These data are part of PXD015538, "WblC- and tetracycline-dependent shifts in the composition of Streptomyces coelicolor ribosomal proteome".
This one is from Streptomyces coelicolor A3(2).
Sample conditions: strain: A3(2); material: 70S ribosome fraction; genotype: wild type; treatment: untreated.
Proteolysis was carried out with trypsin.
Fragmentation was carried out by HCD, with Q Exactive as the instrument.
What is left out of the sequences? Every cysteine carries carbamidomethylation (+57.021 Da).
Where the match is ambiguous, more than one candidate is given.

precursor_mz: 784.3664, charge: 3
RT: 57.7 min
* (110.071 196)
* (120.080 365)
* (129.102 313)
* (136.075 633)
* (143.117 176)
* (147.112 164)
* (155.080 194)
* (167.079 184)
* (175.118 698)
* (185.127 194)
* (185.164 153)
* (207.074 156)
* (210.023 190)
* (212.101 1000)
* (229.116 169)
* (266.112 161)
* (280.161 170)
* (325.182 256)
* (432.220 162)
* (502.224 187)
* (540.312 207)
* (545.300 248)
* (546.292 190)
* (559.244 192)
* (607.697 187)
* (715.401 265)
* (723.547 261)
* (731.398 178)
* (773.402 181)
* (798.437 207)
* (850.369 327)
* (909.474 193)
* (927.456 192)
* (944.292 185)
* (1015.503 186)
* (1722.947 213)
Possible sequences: {"M[Oxidation]PSAVGYQPNLADEM[Oxidation]GLLQER": "fairly high, 90%"}
PTMs: oxidation on M1 and oxidation on M15; Calculated monoisotopic mass: 2350.0933 Da; Explained intensity: 35%; Source protein: ATP synthase subunit beta (atpD, P0A300); Residues: 277-297; Observed mass: 2350.077 Da; Order not shown by the fragments: M1-V5, Y7-Q8, P9-M15, G16-L17, Q19-E20
What each peak is:
  175.118 y1
  432.220 y3
  545.300 y4
  715.401 y6
  502.224 b5
  559.244 b6
  850.369 b8
  798.437 y7-64
  325.182 internal PNL
  136.075 immonium Y